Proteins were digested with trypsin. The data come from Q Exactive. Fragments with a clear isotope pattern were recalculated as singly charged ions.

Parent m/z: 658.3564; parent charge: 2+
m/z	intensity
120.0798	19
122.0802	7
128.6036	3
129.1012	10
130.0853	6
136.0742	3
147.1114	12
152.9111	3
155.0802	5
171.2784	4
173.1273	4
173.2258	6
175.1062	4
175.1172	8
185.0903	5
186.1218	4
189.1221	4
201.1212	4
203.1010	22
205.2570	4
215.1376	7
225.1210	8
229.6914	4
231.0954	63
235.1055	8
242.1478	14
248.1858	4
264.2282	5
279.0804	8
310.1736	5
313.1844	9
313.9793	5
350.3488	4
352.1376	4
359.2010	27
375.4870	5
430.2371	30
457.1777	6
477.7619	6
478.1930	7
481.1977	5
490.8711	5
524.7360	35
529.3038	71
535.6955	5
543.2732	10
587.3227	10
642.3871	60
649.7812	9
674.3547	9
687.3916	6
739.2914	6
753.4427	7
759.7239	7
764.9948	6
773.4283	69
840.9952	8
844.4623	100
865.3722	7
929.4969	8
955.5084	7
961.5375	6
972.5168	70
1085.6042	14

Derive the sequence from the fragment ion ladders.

Given a precursor m/z of 658.3564 and a charge of 2+, the neutral mass equals 1314.698 Da.

Starting from water plus a proton (19.018), the y series reads from the C-terminus:
y1 175.1172: +156.0994 = R
y3 359.2010: +184.0838 = maybe P + S; order not shown
y4 430.2371: +71.0361 = A
y5 529.3038: +99.0667 = V
y6 642.3871: +113.0833 = L/I
y7 773.4283: +131.0412 = M
y8 844.4623: +71.0340 = A
y9 972.5168: +128.0545 = Q
y10 1085.6042: +113.0874 = L/I
How far from the last y ion to MH+? 230.10 = maybe E + T, or M + V; order not shown

The b series is read from the N-terminus and starts from a proton (1.007):
b2 231.0954: +230.0881 = maybe E + T; order not shown
b? 543.2732: +312.1778 = an unread stretch

These singly charged ions give only part of the sequence: [230.0881 Da]LQAMLVA[184.0838 Da]R. I and L are not distinguished.

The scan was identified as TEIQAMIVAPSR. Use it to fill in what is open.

Gap 230.0881 -> TE (230.090)
Gap 184.0838 -> PS (184.085)
The peptide's calculated mass is 1314.697 Da.

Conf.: 99%
Peaks accounted for: 175.1172 y1, 185.0903 internal PS, 203.1010 a2, 231.0954 b2, 242.1478 internal IQ, 313.1844 y6-NH3++, 359.2010 y3, 430.2371 y4, 477.7619 y9-H2O++, 529.3038 y5, 543.2732 b5, 642.3871 y6, 773.4283 y7, 844.4623 y8, 972.5168 y9, 1085.6042 y10